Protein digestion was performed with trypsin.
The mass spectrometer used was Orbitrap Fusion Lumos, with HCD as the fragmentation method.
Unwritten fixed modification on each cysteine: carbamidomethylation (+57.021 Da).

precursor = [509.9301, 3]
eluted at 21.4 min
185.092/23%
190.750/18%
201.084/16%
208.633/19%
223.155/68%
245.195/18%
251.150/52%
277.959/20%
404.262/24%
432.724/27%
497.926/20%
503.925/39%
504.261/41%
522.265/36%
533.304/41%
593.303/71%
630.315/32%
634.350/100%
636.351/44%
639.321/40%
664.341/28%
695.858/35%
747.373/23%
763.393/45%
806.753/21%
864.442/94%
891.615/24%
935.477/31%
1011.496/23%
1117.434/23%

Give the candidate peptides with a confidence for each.
HIEAAAATETEKTR, 99%

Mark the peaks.
- a2, 223.155
- b2, 251.150
- y3, 404.262
- y7++, 432.724
- p-H2O+++, 503.925
- p-H2O+++ isotope, 504.261
- b5, 522.265
- y4, 533.304
- b6, 593.303
- y12-H2O++, 630.315
- y5, 634.350
- y12++, 639.321
- b7, 664.341
- y13++, 695.858
- b8-H2O, 747.373
- y6, 763.393
- y7, 864.442
- y8, 935.477

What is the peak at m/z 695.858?
The signal at m/z 695.858 corresponds to y13++, namely the last 13 residues (IEAAAATETEKTR), charge 2+.

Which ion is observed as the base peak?
The ion observed at m/z 634.350 is y5. It represents the last 5 residues (TEKTR), charge 1+.